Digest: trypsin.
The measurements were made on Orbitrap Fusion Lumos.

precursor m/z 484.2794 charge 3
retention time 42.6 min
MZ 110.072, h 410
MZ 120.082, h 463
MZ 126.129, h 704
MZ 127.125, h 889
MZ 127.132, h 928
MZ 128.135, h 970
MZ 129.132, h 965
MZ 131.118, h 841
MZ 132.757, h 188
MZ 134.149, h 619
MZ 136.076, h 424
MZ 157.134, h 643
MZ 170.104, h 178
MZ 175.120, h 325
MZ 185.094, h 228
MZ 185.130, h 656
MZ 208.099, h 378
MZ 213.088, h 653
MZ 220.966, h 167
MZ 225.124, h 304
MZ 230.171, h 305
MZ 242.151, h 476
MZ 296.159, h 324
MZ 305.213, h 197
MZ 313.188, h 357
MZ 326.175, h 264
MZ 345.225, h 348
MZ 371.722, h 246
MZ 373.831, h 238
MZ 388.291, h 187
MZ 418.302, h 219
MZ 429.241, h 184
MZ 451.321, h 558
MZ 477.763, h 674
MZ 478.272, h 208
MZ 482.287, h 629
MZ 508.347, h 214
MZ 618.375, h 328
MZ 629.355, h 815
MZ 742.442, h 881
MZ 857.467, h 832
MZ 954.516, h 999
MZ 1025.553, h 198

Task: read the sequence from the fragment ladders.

The precursor ion (m/z 484.2794, charge 3+) has a neutral mass of 1449.816 Da.

y series, reading in from the C-terminus, initial value water plus a proton (19.018):
y1 175.120: +156.102 = R
y3 345.225: +170.105 = maybe A + V, or G + L/I; order not shown
y4 482.287: +137.062 = H
y5 629.355: +147.068 = F
y6 742.442: +113.087 = L/I
y7 857.467: +115.025 = D
y8 954.516: +97.049 = P
y9 1025.553: +71.037 = A
Delta mass, final y ion to intact peptide (MH+): 425.27 = an unassigned stretch

The b series goes from the N-terminus, and its starting value is a proton (1.007):
b2 242.151: +241.144 = maybe L/I + Q; order not shown
b3 313.188: +71.037 = A

From b 313.188, y 1025.553 and the neutral mass: 113.09 = L/I

Result: [241.144 Da]ALAPDLFH[170.105 Da]R, incomplete where a mass is shown. Each L may be isoleucine.

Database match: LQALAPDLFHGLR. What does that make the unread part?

241.144 = LQ (calculated 241.143)
170.105 = GL (calculated 170.106)
The whole peptide comes to 1449.809 Da, against 1449.816 measured.

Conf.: 99%
Interpreted peaks:
- 954.516: y8
- 742.442: y6
- 857.467: y7
- 629.355: y5
- 477.763: y8++
- 185.130: internal AL
- 213.088: internal PD
- 157.134: internal AL-CO
- 482.287: y4
- 242.151: b2
- 120.082: imm F
- 110.072: imm H
- 313.188: b3
- 345.225: y3
- 175.120: y1
- 296.159: b3-NH3
- 225.124: b2-NH3
- 326.175: internal PDL
- 371.722: y6++
- 185.094: internal PD-CO
- 478.272: p-H2O+++
- 1025.553: y9
- 429.241: y7++